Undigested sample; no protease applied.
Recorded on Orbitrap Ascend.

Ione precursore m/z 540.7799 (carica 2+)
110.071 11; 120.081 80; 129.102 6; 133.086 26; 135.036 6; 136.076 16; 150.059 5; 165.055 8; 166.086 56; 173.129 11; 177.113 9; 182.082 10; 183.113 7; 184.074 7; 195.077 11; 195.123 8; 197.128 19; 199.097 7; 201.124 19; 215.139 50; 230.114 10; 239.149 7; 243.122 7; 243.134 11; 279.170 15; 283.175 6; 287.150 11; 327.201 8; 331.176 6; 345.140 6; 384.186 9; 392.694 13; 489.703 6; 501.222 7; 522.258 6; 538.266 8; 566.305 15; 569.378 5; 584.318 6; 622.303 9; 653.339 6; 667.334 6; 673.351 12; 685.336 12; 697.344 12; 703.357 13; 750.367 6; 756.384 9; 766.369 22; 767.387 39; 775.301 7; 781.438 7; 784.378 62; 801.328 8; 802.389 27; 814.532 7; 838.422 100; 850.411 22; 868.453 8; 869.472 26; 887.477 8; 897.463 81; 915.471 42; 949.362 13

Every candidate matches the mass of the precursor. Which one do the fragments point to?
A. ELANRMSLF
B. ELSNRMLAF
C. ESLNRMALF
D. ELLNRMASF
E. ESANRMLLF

Choice A (ELANRMSLF).

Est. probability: 99%
Fragment annotation: {"F immonium": 120.081, "y1": 166.086, "int SL-CO": 173.129, "int SL-H2O": 183.113, "int SL": 201.124, "a2": 215.139, "b2": 243.134, "y2": 279.170, "b7-H2O++": 392.694, "b5-H2O": 566.305, "b5": 584.318, "y5": 653.339, "b6-H2O": 697.344, "y6-NH3": 750.367, "y6": 767.387, "b7-H2O": 784.378, "b7": 802.389, "y7": 838.422, "a8": 887.477, "b8-H2O": 897.463, "b8": 915.471}